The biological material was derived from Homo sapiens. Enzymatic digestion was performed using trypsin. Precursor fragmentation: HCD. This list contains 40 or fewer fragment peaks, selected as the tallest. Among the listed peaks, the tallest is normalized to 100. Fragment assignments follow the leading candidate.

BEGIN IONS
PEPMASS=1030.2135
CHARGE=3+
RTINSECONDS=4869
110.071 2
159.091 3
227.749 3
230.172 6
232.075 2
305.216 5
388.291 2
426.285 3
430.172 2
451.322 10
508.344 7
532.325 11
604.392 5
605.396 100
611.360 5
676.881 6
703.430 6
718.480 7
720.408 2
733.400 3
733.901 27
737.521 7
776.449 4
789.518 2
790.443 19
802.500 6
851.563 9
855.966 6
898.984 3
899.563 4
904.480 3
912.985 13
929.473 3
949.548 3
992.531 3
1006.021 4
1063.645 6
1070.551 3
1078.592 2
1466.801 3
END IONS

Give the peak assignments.
m/z 451.322: y1
m/z 508.344: y2
m/z 605.396: y3
m/z 718.480: y4
m/z 789.518: y5
m/z 949.548: y6
m/z 1078.592: y7
m/z 737.521: b1
m/z 851.563: b2
m/z 426.285: b2++
m/z 1063.645: b4
m/z 532.325: b4++
m/z 611.360: b6++
m/z 676.881: b7++
m/z 1466.801: b8
m/z 733.901: b8++
m/z 790.443: b9++
m/z 855.966: b10++
m/z 912.985: b11++
m/z 1006.021: b12++
m/z 1070.551: b13++
m/z 904.480: b11-NH3++
m/z 232.075: internal C[Carbamidomethyl]A
m/z 430.172: internal NWE
m/z 159.091: imm. W
m/z 305.216: intact tag

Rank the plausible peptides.
[TMTpro]-K[TMTpro]NPDGTMNLMNWEC[Carbamidomethyl]AIPGK[TMTpro]
Conf.: very high, 99%
Other candidates: none